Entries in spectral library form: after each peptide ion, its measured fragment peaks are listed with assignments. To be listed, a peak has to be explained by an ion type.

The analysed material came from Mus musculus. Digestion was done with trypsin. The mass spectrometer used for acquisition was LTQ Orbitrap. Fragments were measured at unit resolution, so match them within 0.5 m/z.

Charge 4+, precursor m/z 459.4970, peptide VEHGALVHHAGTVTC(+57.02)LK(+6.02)
• (527.37 100) y4
• (536.57 80) y15^3
• (596.59 76) b12-H2O^2
• (605.69 45) b12^2
• (426.39 21) y3
• (528.33 18) y4 13C
• (229.13 14) b2
• (626.51 13) y5
Confidence in the match: secure

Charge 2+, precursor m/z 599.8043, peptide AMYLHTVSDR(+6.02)
• (590.61 100) precursor-H2O^2
• (720.23 70) y6
• (583.32 46) y5
• (498.70 27) y8^2
• (833.21 18) y7
• (721.26 16) y6 13C
• (360.83 13) y6^2
• (996.50 13) y8
• (584.51 13) y5 13C
• (383.30 12) y3
• (816.36 12) b7
• (482.40 11) y4
• (366.05 10) b3
• (798.32 8) b7-H2O
• (817.31 7) b7 13C
Confidence in the match: secure

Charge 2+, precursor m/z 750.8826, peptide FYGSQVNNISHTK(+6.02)
• (741.57 100) precursor-H2O^2
• (819.31 54) y7
• (595.65 54) y11^2
• (918.26 38) y8
• (478.29 35) y4
• (586.85 27) y11-H2O^2
• (1190.42 27) y11
• (677.16 18) y12^2
• (705.16 15) y6
• (1247.41 15) b11
• (1023.23 13) b9
• (1046.39 13) y9
• (283.15 10) a2
• (1006.24 10) b9-NH3
• (664.19 9) b6-H2O
• (460.14 9) y4-H2O or y8^2
• (1029.50 8) y9-NH3
• (682.22 8) b6
• (1348.47 8) b12
• (391.21 8) y3
• (591.30 7) y5
• (1133.36 7) y10
• (900.31 6) y8-H2O
• (567.28 6) y10^2
• (311.08 6) b2
• (801.33 6) y7-H2O
• (1110.40 6) b10
• (1005.30 6) b9-H2O
• (919.39 5) y8 13C
• (583.25 5) b5
• (1191.40 4) y11 13C
• (1229.27 4) b11-H2O
• (820.45 4) y7 13C
Confidence in the match: secure

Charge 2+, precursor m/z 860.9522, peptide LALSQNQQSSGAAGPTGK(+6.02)
• (768.68 100) y16^2
• (712.26 87) y15^2
• (465.12 79) y5
• (838.10 76) y10
• (1208.47 65) y13
• (536.34 58) y6
• (751.26 54) y9
• (1256.30 50) b13
• (1239.41 41) b13-NH3
• (408.32 36) y4
• (966.55 35) y11
• (1094.38 34) y12
• (664.25 28) y8
• (752.32 27) y9 13C
• (1423.50 20) y15
• (1167.42 20) b12-H2O
• (755.30 18) b7
• (1077.45 17) y12-NH3
• (953.31 16) b9-NH3
• (804.41 15) y17^2
• (733.30 13) y9-H2O
• (607.09 12) y7
• (390.30 11) y4-H2O
• (949.38 11) y11-NH3
• (883.40 11) b8
Confidence in the match: secure

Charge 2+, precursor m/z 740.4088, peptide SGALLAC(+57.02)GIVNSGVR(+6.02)
• (1038.45 100) y10
• (967.35 99) y9
• (637.33 69) y6
• (538.22 67) y5
• (807.32 57) y8
• (942.39 52) b10
• (843.22 41) b9
• (424.20 39) y4
• (1151.43 29) y11
• (495.24 24) b6-H2O
• (513.35 20) b6
• (673.30 19) b7
• (442.00 18) b5
• (731.24 17) precursor-H2O^2
• (825.36 16) b9-H2O
• (1056.27 16) b11
• (337.34 14) y3
• (655.09 11) b7-H2O
• (950.36 10) y9-NH3
• (924.28 10) b10-H2O
• (520.19 8) y5-H2O or y10^2
Confidence in the match: secure